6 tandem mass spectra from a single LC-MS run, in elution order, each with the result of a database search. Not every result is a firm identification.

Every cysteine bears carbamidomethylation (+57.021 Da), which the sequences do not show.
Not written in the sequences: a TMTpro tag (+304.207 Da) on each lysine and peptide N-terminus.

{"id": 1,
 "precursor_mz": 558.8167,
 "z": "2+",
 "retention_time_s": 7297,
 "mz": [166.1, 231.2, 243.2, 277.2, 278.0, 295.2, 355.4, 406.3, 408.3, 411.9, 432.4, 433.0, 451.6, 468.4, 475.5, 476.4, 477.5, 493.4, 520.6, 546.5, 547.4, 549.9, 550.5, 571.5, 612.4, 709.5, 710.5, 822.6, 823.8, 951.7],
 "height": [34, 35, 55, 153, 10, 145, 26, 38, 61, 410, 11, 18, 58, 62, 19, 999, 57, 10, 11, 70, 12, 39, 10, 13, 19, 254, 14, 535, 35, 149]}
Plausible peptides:
- GIAYIEF	99%
Calculated monoisotopic mass: 1115.6188 Da; Cleavages seen: 4 of 6; Protein match: Nucleolin (Ncl, P09405); Residues: 432-438; Organism: Mus musculus; Measured neutral mass: 1115.619 Da
Peak labels: 166.1 is y1, 277.2 is y2-H2O, 295.2 is y2, 408.3 is y3, 546.5 is b3, 547.4 is b3 isotope, 549.9 is p-H2O++, 709.5 is b4, 710.5 is b4 isotope, 822.6 is b5, 823.8 is b5 isotope, 951.7 is b6

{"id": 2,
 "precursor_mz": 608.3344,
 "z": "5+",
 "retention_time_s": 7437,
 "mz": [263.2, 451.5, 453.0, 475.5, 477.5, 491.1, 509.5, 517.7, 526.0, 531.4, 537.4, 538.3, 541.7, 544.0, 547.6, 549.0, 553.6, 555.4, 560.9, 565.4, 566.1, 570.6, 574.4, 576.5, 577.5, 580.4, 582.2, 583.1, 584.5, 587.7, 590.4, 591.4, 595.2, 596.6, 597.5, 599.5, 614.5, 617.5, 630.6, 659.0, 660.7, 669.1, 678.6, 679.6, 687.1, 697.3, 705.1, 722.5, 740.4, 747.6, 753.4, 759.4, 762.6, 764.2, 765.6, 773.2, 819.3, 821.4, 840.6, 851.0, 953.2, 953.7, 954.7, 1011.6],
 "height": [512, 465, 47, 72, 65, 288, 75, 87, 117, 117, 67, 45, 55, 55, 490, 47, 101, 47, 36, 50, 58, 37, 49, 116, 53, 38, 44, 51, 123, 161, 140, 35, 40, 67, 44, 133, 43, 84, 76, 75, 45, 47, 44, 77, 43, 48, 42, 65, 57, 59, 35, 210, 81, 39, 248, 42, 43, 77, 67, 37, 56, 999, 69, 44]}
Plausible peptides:
- GITWGEDTLMEYLENPKK picked at isotope +1	65%
- GITWGEDTLMEYLEN(+0.98)PKK	30%
Protein match: Cytochrome c, somatic (Cycs, P62897); Residues: 57-74; Organism: Mus musculus; Measured neutral mass: 3036.636 Da (M+1 peak)
Peak labels for the first candidate: 451.5 is y1, 475.5 is b2, 491.1 is y3++, 576.5 is b3, 577.5 is b3 isotope, 587.7 is y9+++, 759.4 is y14+++, 762.6 is b4

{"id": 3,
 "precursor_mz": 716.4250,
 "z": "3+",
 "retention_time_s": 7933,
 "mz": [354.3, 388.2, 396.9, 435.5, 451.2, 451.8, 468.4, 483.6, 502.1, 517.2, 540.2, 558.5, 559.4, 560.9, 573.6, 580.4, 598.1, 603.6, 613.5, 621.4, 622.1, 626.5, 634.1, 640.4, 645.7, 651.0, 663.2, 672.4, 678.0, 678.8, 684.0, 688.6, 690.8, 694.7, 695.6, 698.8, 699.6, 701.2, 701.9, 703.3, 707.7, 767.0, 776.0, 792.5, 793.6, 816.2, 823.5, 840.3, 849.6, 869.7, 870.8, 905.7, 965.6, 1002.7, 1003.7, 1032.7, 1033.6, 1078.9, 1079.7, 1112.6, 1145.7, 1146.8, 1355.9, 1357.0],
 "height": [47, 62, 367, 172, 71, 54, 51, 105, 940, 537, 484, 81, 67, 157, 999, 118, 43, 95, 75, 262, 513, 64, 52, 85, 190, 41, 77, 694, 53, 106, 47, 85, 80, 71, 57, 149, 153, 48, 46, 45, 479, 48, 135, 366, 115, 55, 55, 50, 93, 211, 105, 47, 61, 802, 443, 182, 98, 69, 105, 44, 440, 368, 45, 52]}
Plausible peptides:
- LD(-18.01)QLIYIPLPDEK	85%
Calculated monoisotopic mass: 2146.2535 Da; Cleavages seen: 6 of 12; Protein match: Transitional endoplasmic reticulum ATPase (Vcp, Q01853); Residues: 639-651; Organism: Mus musculus; Measured neutral mass: 2146.253 Da
Peak labels: 396.9 is y4++, 435.5 is b5++, 502.1 is y6++, 517.2 is b6++, 558.5 is y7++, 573.6 is b7++, 580.4 is y2, 622.1 is b8++, 626.5 is b3-NH3, 678.8 is b9++, 792.5 is y4, 793.6 is y4 isotope, 869.7 is b5, 870.8 is b5 isotope, 905.7 is y5, 1002.7 is y6, 1003.7 is y6 isotope, 1032.7 is b6, 1033.6 is b6 isotope, 1145.7 is b7, 1146.8 is b7 isotope, 1355.9 is b9

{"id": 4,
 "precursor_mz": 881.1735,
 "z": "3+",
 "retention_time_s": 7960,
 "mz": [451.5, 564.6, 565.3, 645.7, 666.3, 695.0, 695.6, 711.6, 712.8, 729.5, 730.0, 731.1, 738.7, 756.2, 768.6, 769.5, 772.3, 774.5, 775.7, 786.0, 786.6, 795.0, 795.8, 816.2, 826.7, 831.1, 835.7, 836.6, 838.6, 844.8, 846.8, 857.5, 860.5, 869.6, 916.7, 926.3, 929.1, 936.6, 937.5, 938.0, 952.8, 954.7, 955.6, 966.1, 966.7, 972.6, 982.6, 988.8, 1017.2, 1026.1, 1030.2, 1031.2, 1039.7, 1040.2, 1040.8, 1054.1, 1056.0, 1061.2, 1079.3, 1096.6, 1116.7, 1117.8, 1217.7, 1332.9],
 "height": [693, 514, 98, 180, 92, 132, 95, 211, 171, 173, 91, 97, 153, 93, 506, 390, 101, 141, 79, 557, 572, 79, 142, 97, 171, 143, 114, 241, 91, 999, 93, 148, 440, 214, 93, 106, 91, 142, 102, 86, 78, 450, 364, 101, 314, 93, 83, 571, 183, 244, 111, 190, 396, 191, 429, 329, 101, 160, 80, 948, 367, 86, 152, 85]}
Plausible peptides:
- NLIETIQTNGSLVAN(+0.98)GFLK	90%
Calculated monoisotopic mass: 2640.4984 Da; Cleavages seen: 13 of 18; Protein match: Trifunctional purine biosynthetic protein adenosine-3 (Gart, Q64737); Residues: 780-798; Organism: Mus musculus; Measured neutral mass: 2640.499 Da
Peak labels: 451.5 is y1, 564.6 is y2, 695.0 is b10++, 711.6 is y3, 729.5 is b11-H2O++, 738.7 is b11++, 768.6 is y4, 774.5 is b4, 775.7 is b4 isotope, 786.0 is b12-H2O++, 795.0 is b12++, 835.7 is b13-H2O++, 844.8 is b13++, 936.6 is y6-H2O, 937.5 is y6-H2O isotope, 938.0 is b15++, 954.7 is y6, 966.1 is b16++, 988.8 is b6, 1039.7 is b17++, 1056.0 is y17++, 1116.7 is b7, 1117.8 is b7 isotope, 1217.7 is b8

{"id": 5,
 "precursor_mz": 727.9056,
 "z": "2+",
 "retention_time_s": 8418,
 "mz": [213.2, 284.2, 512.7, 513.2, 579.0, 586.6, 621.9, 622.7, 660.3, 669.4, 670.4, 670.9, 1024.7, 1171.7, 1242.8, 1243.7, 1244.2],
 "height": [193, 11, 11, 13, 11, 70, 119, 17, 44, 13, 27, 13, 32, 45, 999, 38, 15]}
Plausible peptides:
- FMVQTIFAPP	90%
Calculated monoisotopic mass: 1453.7964 Da; Cleavages seen: 3 of 9; Protein match: Vesicle-associated membrane protein-associated protein A (Vapa, Q9WV55); Residues: 95-104; Organism: Mus musculus; Measured neutral mass: 1453.797 Da
Peak labels: 213.2 is y2, 284.2 is y3, 621.9 is b8++, 1024.7 is b6, 1171.7 is b7, 1242.8 is b8, 1243.7 is b8 isotope

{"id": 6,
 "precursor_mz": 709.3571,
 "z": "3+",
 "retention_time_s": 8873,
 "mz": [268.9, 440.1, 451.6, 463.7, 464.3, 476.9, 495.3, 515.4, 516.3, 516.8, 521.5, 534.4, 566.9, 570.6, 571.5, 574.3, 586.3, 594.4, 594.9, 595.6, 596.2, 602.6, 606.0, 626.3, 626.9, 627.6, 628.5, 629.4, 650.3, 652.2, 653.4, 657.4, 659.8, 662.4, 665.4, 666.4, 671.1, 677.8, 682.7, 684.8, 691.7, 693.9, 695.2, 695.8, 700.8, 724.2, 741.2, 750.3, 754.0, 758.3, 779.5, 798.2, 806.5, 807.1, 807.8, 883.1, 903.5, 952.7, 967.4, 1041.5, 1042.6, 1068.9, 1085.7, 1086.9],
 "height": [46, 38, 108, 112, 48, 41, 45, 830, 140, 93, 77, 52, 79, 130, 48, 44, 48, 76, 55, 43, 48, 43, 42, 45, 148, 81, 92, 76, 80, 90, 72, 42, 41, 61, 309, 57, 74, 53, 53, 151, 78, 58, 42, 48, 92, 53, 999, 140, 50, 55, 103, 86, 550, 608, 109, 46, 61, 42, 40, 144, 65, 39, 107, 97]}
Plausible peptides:
- AAFANFDPCSLLPGNLD	90%
Calculated monoisotopic mass: 2125.0475 Da; Cleavages seen: 7 of 16; Protein match: Carbonic anhydrase 2 (Ca2, P00920); Residues: 173-189; Organism: Mus musculus; Measured neutral mass: 2125.049 Da
Peak labels: 515.4 is y5, 516.3 is y5 isotope, 594.4 is b3, 628.5 is y6, 650.3 is b9++, 665.4 is b4, 666.4 is b4 isotope, 741.2 is y7 or b11-H2O++, 750.3 is b11++, 779.5 is b5, 806.5 is b12++, 1041.5 is b7, 1042.6 is b7 isotope, 1085.7 is y10

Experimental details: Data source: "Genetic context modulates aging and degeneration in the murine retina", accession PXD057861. Source organism: Mus musculus. Sample conditions: material: retina; mixed conditions: nine mouse strains at 4, 12 and 18 months, both sexes, plus pooled carrier channel. The digest was prepared with trypsin. Note that the data were acquired on Orbitrap Eclipse with CID fragmentation. Fragments were measured at unit resolution, so match them within 0.5 m/z.